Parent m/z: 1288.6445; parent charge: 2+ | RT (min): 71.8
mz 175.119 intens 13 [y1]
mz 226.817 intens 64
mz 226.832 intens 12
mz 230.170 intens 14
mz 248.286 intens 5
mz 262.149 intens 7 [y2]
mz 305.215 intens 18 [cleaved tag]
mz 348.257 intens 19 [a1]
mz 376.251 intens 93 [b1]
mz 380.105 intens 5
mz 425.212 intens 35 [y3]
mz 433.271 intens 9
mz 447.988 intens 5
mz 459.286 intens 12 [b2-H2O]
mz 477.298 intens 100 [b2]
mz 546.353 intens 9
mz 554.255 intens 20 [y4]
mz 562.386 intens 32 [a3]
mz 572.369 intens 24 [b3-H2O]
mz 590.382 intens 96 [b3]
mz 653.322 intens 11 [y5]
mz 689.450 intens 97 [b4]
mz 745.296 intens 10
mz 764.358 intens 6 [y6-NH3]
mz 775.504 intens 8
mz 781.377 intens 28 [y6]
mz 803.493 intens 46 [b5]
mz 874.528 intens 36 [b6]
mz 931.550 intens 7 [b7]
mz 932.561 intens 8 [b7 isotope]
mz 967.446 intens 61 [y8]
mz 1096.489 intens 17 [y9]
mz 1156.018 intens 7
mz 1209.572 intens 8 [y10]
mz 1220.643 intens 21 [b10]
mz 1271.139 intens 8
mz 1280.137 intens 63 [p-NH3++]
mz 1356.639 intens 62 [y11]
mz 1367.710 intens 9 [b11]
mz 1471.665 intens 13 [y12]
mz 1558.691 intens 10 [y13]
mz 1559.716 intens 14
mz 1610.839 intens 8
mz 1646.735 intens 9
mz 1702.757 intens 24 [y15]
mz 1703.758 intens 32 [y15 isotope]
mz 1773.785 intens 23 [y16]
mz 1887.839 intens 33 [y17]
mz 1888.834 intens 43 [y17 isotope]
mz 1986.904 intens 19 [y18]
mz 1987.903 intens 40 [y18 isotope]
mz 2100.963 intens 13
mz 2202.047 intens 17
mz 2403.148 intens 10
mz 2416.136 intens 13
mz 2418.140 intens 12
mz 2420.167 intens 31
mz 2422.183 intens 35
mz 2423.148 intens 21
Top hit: [+304.2071]-ATIVNAGSSDFLEGEQVEYSR
Confidence: high
Other possibilities: -
Mass error: +0.7 ppm
Intensity explained: 78%
Bond coverage: 19 of 20
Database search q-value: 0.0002
Precursor neutral mass: 2575.274 Da

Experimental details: The proteins had been digested by trypsin. The data come from Orbitrap Fusion Lumos.